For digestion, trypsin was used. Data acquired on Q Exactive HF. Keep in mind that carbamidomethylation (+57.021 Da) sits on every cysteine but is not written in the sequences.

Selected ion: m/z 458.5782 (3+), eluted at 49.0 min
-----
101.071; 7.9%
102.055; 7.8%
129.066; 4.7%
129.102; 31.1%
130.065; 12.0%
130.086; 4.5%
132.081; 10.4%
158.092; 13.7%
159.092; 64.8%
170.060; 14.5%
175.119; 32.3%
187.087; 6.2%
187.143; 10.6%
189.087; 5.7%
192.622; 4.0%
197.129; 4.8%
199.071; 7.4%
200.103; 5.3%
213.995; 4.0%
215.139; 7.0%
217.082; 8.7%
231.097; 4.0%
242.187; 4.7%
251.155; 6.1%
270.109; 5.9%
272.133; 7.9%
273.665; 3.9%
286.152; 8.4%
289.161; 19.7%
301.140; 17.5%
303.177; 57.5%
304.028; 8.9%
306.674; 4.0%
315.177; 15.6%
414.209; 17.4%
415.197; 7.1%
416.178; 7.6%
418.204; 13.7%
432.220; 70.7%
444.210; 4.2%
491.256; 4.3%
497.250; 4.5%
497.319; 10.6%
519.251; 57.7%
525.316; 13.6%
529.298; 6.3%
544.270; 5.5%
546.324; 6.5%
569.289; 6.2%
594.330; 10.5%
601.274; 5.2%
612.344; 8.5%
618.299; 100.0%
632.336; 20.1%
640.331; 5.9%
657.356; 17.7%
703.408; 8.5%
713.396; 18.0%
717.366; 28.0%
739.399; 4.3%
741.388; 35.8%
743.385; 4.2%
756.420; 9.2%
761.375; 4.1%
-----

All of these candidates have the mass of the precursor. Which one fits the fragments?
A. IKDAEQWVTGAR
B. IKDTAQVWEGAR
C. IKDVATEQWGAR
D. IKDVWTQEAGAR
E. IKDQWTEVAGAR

The answer is B. Matched b and y ion counts: 3 for A, 9 for B, 3 for C, 3 for D and 3 for E.

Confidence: firm
Assigned peaks: 175.119 y1, 303.177 y3, 432.220 y4, 618.299 y5, 717.366 y6, 242.187 b2, 529.298 b5, 657.356 b6, 756.420 b7, 158.092 y1-NH3, 286.152 y3-NH3, 414.209 y4-H2O, 415.197 y4-NH3, 601.274 y5-NH3, 301.140 y5-NH3²⁺, 640.331 b6-NH3, 739.399 b7-NH3, 129.066 int. GA, 189.087 int. DT-CO, 199.071 int. DT-H2O, 200.103 int. AQ, 217.082 int. DT, 416.178 int. DTAQ, 101.071 immonium Q, 102.055 immonium E, 159.092 immonium W